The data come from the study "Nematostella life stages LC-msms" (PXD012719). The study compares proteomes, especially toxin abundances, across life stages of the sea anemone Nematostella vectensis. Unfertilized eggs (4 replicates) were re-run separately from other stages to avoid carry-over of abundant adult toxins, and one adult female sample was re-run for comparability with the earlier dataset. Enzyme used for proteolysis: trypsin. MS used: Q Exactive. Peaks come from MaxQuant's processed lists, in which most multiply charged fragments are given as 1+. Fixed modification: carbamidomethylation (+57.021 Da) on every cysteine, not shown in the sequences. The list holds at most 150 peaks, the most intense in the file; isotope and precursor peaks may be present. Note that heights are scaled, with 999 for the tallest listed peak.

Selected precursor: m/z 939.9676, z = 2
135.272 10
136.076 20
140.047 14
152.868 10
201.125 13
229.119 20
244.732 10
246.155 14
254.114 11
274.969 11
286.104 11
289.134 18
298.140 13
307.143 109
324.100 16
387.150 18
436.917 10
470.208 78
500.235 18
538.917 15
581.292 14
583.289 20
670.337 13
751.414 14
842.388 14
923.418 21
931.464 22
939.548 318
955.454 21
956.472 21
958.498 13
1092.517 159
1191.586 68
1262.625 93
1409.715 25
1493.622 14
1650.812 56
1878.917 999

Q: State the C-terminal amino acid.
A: Lysine, K.

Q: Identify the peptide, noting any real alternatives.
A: LDSTTVAVHKDEIYCK [99%]

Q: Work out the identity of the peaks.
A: immonium Y 136.076 | a(2) 201.125 | b(2) 229.119 | y(2)-H2O 289.134 | b(3)-H2O 298.140 | y(2) 307.143 | y(3) 470.208 | b(5)-H2O 500.235 | y(4) 583.289 | b(7)-H2O 670.337 | precursor-NH3 2+ 931.464 | y(7) 955.454 | y(8) 1092.517 | y(9) 1191.586 | y(10) 1262.625 | b(13) 1409.715 | y(14) 1650.812 | precursor 1878.917

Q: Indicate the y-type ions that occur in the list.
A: y2, y3, y4, y7, y8, y9, y10 and y14.

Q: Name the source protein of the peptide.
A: LIM zinc-binding domain-containing protein (NEMVEDRAFT_v1g214299, A7SLW0), residues 122 to 137.

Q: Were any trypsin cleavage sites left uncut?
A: 1, namely after K10.